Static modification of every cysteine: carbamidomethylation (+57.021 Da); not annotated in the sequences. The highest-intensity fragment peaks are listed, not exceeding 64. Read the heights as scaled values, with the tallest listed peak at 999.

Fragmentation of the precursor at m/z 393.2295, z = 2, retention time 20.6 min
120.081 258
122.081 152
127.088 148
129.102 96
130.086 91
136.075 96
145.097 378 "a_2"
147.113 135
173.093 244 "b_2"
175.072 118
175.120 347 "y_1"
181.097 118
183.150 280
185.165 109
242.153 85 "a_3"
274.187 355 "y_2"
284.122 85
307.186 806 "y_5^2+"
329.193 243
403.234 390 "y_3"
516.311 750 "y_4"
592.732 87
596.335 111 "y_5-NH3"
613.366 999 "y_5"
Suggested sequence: ATPLEVR
Conf.: 80%
Also possible: TAPIEVR, 20%

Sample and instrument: Taxonomy: Olea europaea subsp. europaea. The study develops a workflow to analyse proteins and metabolites secreted by olive embryogenic cultures into their liquid conditioned medium, to explore factors affecting somatic embryogenesis competence. Secreted proteins were concentrated by lyophilization, precipitated, and identified by LC-MS/MS, while metabolites were profiled by NMR against fresh control medium. Experimental condition: strain: cultivar Galega vulgar, embryogenic line; material: conditioned culture medium (secretome). enzyme=trypsin. Note that the instrument was Orbitrap Exploris 240.